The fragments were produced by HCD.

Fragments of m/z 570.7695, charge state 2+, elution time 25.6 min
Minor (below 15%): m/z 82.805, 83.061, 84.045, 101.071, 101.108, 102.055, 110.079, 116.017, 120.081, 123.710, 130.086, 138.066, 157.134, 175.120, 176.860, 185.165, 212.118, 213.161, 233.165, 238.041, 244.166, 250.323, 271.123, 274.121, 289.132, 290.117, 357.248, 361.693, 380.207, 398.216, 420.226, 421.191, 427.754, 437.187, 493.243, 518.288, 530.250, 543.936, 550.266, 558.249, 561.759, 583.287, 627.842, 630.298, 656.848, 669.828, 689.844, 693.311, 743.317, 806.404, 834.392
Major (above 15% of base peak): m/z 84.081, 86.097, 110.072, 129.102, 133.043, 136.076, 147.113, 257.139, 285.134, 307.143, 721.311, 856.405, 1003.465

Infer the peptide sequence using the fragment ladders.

The precursor, m/z 570.7695 with charge state 2+, has neutral mass 1139.524 Da.

y series, reading in from the C-terminus, initial value water plus a proton (19.018):
y1 147.113: +128.095 = K
y2 307.143: +160.030 = C(+57.02)
y3 420.226: +113.083 = L/I
y4 583.287: +163.061 = Y
y5 743.317: +160.030 = C(+57.02)
y6 856.405: +113.088 = L/I
y7 1003.465: +147.060 = F
From the last y ion to the intact peptide (MH+): 137.07 = H

b series, read from the N-terminus, starting from a proton (1.007):
b2 285.134: +284.127 = a mass that would fit F + H
b3 398.216: +113.082 = L/I
b4 558.249: +160.033 = C(+57.02)
b5 721.311: +163.062 = Y
b6 834.392: +113.081 = L/I
Going from the last b ion to the whole peptide (MH+ minus water): 288.13 = a mass that would fit C(+57.02) + K

The assignment is HFLC[Carbamidomethyl]YIC[Carbamidomethyl]K, and calculation gives its mass as 1139.526 Da. The steps do not tell L from I, so the letters chosen there are not shown by the ladders.

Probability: 0.99
Peaks accounted for: 147.113 [y1], 307.143 [y2], 420.226 [y3], 583.287 [y4], 743.317 [y5], 856.405 [y6], 1003.465 [y7], 285.134 [b2], 398.216 [b3], 558.249 [b4], 721.311 [b5], 834.392 [b6], 129.102 [y1-H2O], 130.086 [y1-NH3], 289.132 [y2-H2O], 290.117 [y2-NH3], 380.207 [b3-H2O], 257.139 [a2], 530.250 [a4], 693.311 [a5], 806.404 [a6], 561.759 [parent-H2O++], 274.121 [int(LC[Carbamidomethyl])], 421.191 [int(FLC[Carbamidomethyl])], 437.187 [int(LC[Carbamidomethyl]Y)], 550.266 [int(LC[Carbamidomethyl]YI)], 84.081 [imm. K-NH3], 86.097 [imm. L/I], 101.108 [imm. K], 110.072 [imm. H], 120.081 [imm. F], 133.043 [imm. C(cam)], 136.076 [imm. Y]